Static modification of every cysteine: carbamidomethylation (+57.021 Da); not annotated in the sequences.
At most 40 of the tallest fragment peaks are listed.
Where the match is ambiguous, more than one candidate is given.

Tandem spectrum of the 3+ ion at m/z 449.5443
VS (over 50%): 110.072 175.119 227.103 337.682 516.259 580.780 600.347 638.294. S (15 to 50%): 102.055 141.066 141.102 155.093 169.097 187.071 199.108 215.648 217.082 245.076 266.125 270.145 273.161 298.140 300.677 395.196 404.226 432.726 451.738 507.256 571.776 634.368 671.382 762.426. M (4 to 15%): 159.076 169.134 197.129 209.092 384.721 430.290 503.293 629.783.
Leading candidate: EGIQASDADVDAR
Probability: 40%
Not ruled out: WEPMREEDVR, probability 20%
Different peptides fit this precursor.
Precursor neutral mass: 1345.611 Da
Peak labels for the leading candidate: [(175.119, "y1"), (580.780, "y11²⁺"), (187.071, "b2"), (102.055, "a1"), (571.776, "y11-H2O²⁺"), (159.076, "a2")]

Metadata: Sample: Myxococcus xanthus DK 1622. Cleavage enzyme: trypsin. The measurements were made on Q Exactive.